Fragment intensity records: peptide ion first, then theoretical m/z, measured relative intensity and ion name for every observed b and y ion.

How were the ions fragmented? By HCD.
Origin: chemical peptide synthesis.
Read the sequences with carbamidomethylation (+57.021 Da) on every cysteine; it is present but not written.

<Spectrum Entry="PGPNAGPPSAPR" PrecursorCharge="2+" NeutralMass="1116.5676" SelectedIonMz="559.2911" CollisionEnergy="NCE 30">
<m_z>155.081 175.119 272.172 366.177 437.214 482.254 494.236 510.765 527.294 624.346 681.368 688.341 752.405 866.448 1020.522</m_z>
<ab>163 74 101 121 250 999 113 507 186 722 903 85 225 116 110</ab>
<ann>"b2" "y1" "y2" "b4" "b5" "y10++" "b6" "y11++" "y5" "y6" "y7" "b8" "y8" "y9" "y11"</ann>
</Spectrum>

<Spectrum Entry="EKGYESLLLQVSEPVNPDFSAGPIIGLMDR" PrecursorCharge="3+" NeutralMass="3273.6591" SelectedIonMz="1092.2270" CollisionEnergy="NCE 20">
<m_z>175.119 290.146 421.186 457.760 486.271 591.292 704.376 744.879 801.901 807.388 893.965 899.961 914.513 964.483 971.534 1000.005 1007.999 1033.556 1042.571 1057.533 1073.539 1117.055 1121.562 1129.603 1152.573 1161.615 1178.104 1234.646 1260.683 1276.672 1334.704 1347.715 1391.699 1476.758 1488.752 1550.781 1602.794 1786.922</m_z>
<ab>325 80 184 95 103 591 162 780 410 173 217 959 414 147 999 173 370 436 293 355 180 142 273 547 320 382 137 188 380 131 105 351 188 434 660 107 133 189</ab>
<ann>"y1" "y2" "y3" "y8++" "y9++" "y5" "y6" "y14++" "y15++" "b7" "b16++" "y17++" "y8" "y18++" "y9" "b18++" "y19++" "b9" "y10" "y20++" "b19++" "b20++" "y21++" "y11" "b21++" "b10" "y22++" "y23++" "b11" "y12" "y25++" "b12" "y13" "b13" "y14" "b29++" "y15" "b16"</ann>
</Spectrum>

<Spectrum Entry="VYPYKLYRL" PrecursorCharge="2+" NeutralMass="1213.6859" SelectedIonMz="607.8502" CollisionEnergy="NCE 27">
<m_z>132.102 263.139 346.726 360.192 428.258 451.266 476.784 542.303 558.316 564.350 692.445 855.509 952.561</m_z>
<ab>5 96 11 10 21 24 999 15 132 81 135 81 489</ab>
<ann>"y1" "b2" "y5++" "b3" "y6++" "y3" "y7++" "b8++" "y8++" "y4" "y5" "y6" "y7"</ann>
</Spectrum>

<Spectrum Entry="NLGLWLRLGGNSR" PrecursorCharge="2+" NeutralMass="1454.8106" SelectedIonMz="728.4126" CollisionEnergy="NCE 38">
<m_z>175.119 228.134 262.151 285.156 398.240 433.215 436.757 490.237 584.319 603.321 614.849 671.391 759.422 853.504 1058.585 1194.674 1281.706</m_z>
<ab>999 652 44 495 117 40 37 244 31 268 32 45 176 142 122 79 92</ab>
<ann>"y1" "b2" "y2" "b3" "b4" "y4" "y8++" "y5" "b5" "y6" "y11++" "y12++" "y7" "b7" "y9" "b11" "b12"</ann>
</Spectrum>

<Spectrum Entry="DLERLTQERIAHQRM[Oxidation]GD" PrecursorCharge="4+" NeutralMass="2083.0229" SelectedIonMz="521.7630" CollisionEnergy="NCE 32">
<m_z>134.045 191.066 229.118 257.635 311.634 314.177 338.102 358.161 364.701 367.186 380.164 410.200 415.682 418.898 428.730 442.577 452.886 472.224 486.569 488.264 493.251 494.203 514.262 524.263 530.950 550.275 571.302 576.297 582.983 614.796 619.311 622.261 627.346 627.844 631.995 651.002 657.006 663.362 678.826 728.394 729.349 731.892 759.320 785.891 795.921 856.452 985.495</m_z>
<ab>195 33 179 45 50 16 29 11 42 44 74 13 15 10 10 8 29 10 18 284 999 154 112 45 95 40 123 133 101 59 838 276 89 65 22 78 134 642 94 25 56 225 13 11 17 10 14</ab>
<ann>"y1" "y2" "b2" "b4++" "y5++" "b5++" "y3" "b3" "b6++" "y9+++" "y6++" "y10+++" "y7++" "b10+++" "b7++" "b11+++" "y11+++" "y8++" "y12+++" "b12+++" "b8++" "y4" "b4" "y13+++" "b13+++" "y9++" "b9++" "y14+++" "b14+++" "y10++" "y15+++" "y5" "b5" "b10++" "b15+++" "b16+++" "y16+++" "b11++" "y11++" "b6" "y12++" "b12++" "y6" "y13++" "b13++" "b7" "b8"</ann>
</Spectrum>

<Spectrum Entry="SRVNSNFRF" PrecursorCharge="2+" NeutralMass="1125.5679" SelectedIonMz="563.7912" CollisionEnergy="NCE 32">
<m_z>166.086 244.140 322.187 329.667 343.209 403.201 442.225 457.252 469.256 481.252 520.275 544.284 583.299 658.327 670.331 784.374 805.395 883.442</m_z>
<ab>256 345 109 41 86 30 26 192 132 999 96 140 123 671 377 766 442 954</ab>
<ann>"y1" "b2" "y2" "b6++" "b3" "b7++" "y7++" "b4" "y3" "b8++" "y8++" "b5" "y4" "b6" "y5" "y6" "b7" "y7"</ann>
</Spectrum>

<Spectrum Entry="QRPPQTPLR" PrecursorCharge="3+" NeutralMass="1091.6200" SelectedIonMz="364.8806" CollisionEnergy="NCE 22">
<m_z>175.119 191.614 193.132 240.140 243.655 285.167 288.203 304.169 354.693 356.211 382.220 385.256 403.219 404.737 459.761 479.272 482.788 486.303 607.331 614.362 708.379 711.415 808.468</m_z>
<ab>99 19 206 82 41 89 49 199 93 35 52 999 4 174 4 208 101 534 131 48 32 14 47</ab>
<ann>"y1" "b3++" "y3++" "b4++" "y4++" "b2" "y2" "b5++" "b6++" "y6++" "b3" "y3" "b7++" "y7++" "b8++" "b4" "y8++" "y4" "b5" "y5" "b6" "y6" "y7"</ann>
</Spectrum>